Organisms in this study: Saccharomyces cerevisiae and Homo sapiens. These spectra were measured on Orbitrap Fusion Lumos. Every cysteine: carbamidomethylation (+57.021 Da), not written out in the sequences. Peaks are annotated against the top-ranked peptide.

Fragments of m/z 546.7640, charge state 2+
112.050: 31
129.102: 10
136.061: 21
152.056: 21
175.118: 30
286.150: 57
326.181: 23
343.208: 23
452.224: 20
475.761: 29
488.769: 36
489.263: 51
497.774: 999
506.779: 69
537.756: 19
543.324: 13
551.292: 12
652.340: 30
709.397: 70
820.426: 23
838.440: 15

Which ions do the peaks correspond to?
mz,ion
175.118,y1
286.150,b2
326.181,y3-NH3
343.208,y3
452.224,b4-H3PO4
497.774,precursor-H3PO4 2+
537.756,precursor-H2O 2+
543.324,y5
551.292,b5-H3PO4
652.340,b6-H3PO4
709.397,y7-H3PO4
820.426,b8-H3PO4
838.440,y8-H3PO4

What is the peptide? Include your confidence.
REPS(ph)VTPAR
Match probability: 0.98